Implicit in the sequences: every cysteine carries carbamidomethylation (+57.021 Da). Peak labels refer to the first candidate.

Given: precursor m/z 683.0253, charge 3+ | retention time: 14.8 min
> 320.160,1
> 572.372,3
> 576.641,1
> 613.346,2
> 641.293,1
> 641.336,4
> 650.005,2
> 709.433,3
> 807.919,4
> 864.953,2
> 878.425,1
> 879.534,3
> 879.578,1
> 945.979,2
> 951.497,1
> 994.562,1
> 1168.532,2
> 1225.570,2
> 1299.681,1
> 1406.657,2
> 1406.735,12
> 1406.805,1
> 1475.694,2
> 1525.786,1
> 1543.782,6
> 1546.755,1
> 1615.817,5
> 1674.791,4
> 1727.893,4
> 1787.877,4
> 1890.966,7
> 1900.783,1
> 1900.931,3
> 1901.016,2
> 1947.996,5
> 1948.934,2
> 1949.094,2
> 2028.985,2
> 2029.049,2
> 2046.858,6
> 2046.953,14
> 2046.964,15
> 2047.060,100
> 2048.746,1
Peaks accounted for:
y5: 572.372
y6 +H: 709.433
y8 +GL: 879.534
y9 +D: 994.562
y13: 1406.735
y14 +H: 1543.782
y15^2+ +A: 807.919
y16 +I: 1727.893
y16^3+: 576.641
y17 +Y: 1890.966
y17^2+: 945.979
y18 +G: 1947.996
y18^3+: 650.005
b3 +VGY: 320.160
b6 +IAH: 641.336
b11: 1168.532
b12 +G: 1225.570
b14 +LH: 1475.694
b15 +A: 1546.755
b16 +Q: 1674.791
b17 +L: 1787.877
b18 +L: 1900.931
y14-H2O: 1525.786
a6: 613.346
precursor: 2047.060
Candidate: VGYIAHPN[+0.9840]EADGLHAQLLK - high, 90%
PTMs: deamidation on N8; Elemental formula: C92H143N25O28; Calculated mass: 2046.0534 Da; Mass error: +0.3 ppm; Cleavages seen: 15 of 18; Neutral mass: 2046.054 Da

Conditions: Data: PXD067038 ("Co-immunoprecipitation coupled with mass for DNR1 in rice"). The sample was taken from Oryza sativa. The study seeks protein interactors of DNR1, a rice factor regulating nitrogen use efficiency. DNR1-Flag was immunoprecipitated from transgenic rice lines and co-purified proteins were identified by mass spectrometry. Recorded for this sample: strain: Zhonghua 11; genotype: pAct::DNR1-Flag transgenic; treatment: anti-Flag co-immunoprecipitation of DNR1-Flag; extract: anti-Flag immunoprecipitate, gel band. Protease: trypsin. MS/MS on autoflex, fragmentation by CID.